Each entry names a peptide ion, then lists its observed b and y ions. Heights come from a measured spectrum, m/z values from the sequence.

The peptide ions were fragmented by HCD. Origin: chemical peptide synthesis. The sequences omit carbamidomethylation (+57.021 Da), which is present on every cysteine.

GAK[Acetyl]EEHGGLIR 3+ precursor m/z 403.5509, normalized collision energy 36
129.066 14 b(2)
175.119 28 y(1)
288.203 7 y(2)
299.171 5 b(3)
326.698 43 y(6)²⁺
391.219 4 y(7)²⁺
401.287 4 y(3)
455.741 5 y(8)²⁺
458.309 18 y(4)
515.330 100 y(5)
540.793 10 y(9)²⁺
652.389 31 y(6)
781.432 18 y(7)
910.474 13 y(8)

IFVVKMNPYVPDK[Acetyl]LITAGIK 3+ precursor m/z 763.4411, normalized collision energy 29
147.113 11 y(1)
261.160 35 b(2)
317.218 3 y(3)
360.228 7 b(3)
416.741 2 b(7)²⁺
465.267 18 b(8)²⁺
489.303 9 y(5)
546.799 4 b(9)²⁺
549.332 78 y(10)²⁺
596.333 2 b(10)²⁺
598.866 9 y(11)²⁺
602.387 8 y(6)
715.471 11 y(7)
832.475 30 b(7)
851.466 3 y(15)²⁺
885.577 10 y(8)
1000.604 8 y(9)
1015.063 7 b(18)²⁺
1092.591 16 b(9)
1097.656 100 y(10)
1191.659 14 b(10)
1196.725 6 y(11)

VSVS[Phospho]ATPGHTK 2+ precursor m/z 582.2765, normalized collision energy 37
147.113 20 y(1)
187.108 31 b(2)
248.160 12 y(2)
270.150 4 y(5)²⁺
385.219 14 y(3)
442.241 14 y(4)
539.294 100 y(5)
640.341 26 y(6)
711.378 11 y(7)
878.377 7 y(8)

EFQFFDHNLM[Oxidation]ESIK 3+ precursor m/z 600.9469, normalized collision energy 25
147.113 6 y(1)
277.118 4 b(2)
347.229 2 y(3)
368.699 2 y(6)²⁺
405.177 3 b(3)
476.271 2 y(4)
494.250 9 y(8)²⁺
551.763 27 y(9)²⁺
623.307 6 y(5)
625.298 65 y(10)²⁺
698.832 100 y(11)²⁺
736.391 2 y(6)
762.861 27 y(12)²⁺
836.395 3 y(13)²⁺
850.434 5 y(7)
987.493 2 y(8)
1102.520 2 y(9)